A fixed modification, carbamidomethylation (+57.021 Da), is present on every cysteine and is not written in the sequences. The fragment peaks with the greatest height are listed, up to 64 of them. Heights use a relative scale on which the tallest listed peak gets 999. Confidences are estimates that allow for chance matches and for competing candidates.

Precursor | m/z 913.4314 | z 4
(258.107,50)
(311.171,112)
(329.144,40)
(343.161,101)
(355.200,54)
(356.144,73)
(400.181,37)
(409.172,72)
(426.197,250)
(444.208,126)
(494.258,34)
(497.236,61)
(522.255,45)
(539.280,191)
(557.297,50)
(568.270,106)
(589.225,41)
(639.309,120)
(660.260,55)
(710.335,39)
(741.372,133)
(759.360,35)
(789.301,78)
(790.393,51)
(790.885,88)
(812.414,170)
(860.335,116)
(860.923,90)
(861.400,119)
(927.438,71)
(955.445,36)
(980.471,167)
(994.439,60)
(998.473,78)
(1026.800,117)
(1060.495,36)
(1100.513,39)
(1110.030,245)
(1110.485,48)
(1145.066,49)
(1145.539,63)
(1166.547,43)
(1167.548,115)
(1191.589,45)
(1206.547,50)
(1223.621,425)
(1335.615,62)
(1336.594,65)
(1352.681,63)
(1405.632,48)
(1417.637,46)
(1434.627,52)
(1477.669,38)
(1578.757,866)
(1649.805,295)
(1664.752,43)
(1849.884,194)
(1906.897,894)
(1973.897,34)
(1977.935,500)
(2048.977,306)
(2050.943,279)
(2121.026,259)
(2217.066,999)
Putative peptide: DNLTLW[+15.9949]TSSEAEAPAAAGEAAPEEPKADAPAAEEPK
Probability correct: 0.75
What each peak is: 258.107 [int(AGE)], 311.171 [int(APAA)], 329.144 [int(AAGE)], 343.161 [b3], 355.200 [y3-H2O], 356.144 [int(PEE)], 426.197 [b4-H2O], 444.208 [b4], 497.236 [int(PAAAGE)], 539.280 [b5-H2O], 557.297 [b5], 741.372 [y7], 759.360 [b6], 812.414 [y8], 860.923 [y17++], 927.438 [y9], 980.471 [y10-H2O], 998.473 [y10], 1060.495 [y22++], 1100.513 [y23-NH3++], 1223.621 [y12], 1352.681 [y13], 1434.627 [b13], 1578.757 [y15], 1649.805 [y16], 1849.884 [y18], 1906.897 [y19], 1977.935 [y20], 2048.977 [y21], 2217.066 [y23]

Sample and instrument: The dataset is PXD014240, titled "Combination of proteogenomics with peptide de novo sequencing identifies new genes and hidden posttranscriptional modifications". The sample material stems from Sordaria macrospora. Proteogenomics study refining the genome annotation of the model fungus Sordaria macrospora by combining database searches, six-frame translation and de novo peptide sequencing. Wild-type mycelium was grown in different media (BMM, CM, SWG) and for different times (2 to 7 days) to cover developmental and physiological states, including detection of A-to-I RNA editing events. Conditions of this sample: strain: R19027 (wild type); genotype: wild type; genome: PRJNA391581; material: mycelium; time: 7 days; medium: BMM liquid medium; method: trypsin digestion, pH 8. Protein digestion was performed with trypsin.